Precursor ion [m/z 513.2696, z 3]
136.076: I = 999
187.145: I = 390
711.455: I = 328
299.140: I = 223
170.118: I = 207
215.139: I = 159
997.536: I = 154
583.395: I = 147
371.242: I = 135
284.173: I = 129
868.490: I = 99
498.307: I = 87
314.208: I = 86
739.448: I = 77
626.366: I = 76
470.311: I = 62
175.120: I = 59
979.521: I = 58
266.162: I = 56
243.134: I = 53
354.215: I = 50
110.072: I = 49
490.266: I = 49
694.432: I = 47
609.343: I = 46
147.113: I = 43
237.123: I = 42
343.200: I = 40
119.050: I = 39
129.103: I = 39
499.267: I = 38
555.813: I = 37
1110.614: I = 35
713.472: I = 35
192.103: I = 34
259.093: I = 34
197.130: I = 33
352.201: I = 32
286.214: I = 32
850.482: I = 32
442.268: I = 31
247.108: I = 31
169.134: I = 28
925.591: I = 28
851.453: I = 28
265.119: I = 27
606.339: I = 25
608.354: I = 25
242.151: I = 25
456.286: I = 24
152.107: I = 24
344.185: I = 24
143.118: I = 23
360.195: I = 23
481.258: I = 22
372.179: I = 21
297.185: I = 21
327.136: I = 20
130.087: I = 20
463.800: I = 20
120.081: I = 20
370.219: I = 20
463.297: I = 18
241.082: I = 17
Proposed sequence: YYTLEEIQK[hydroxyisobutyryl]HK (fairly high, 90%)
PTMs: hydroxyisobutyrylation on K9 | Elemental formula: C71H108N16O22 | Calculated monoisotopic mass: 1536.7824 Da | Mass error: +3.0 ppm | Explained intensity: 69% | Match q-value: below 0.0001 | Protein: Cytochrome b5 (Cyb5a, P56395) | Taxon: Mus musculus | Residues whose order the peaks leave open: none
Explained peaks: immonium Y 136.076; internal-TL-28 187.145; a2 299.140; internal-TL 215.139; y7 997.536; y2 284.173; y6 868.490; y3 498.307; y5 739.448; y4 626.366; y7-18 979.521; y2-18 266.162; internal-LE 243.134; immonium H 110.072; y7-18(2+) 490.266; y4-17 609.343; y1 147.113; internal-YT-28 237.123; internal-QK[hydroxyisobutyryl] 343.200; y1-18 129.103; y7(2+) 499.267; y8(2+) 555.813; y8 1110.614; internal-EE 259.093; internal-TL-18 197.130; internal-K[hydroxyisobutyryl]H 352.201; y6-18 850.482; internal-YT-18 247.108; y6-17 851.453; internal-YT 265.119; y9(2+) 606.339; y4-18 608.354; internal-IQ 242.151; internal-IQK[hydroxyisobutyryl] 456.286; internal-TLE 344.185; internal-LEE 372.179; b2 327.136; y1-17 130.087; internal-EE-18 241.082

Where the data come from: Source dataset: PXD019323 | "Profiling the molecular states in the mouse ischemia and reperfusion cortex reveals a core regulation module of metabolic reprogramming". Organism: Mus musculus. Digestion protease: trypsin. Data were collected with HCD fragmentation on Q Exactive Plus.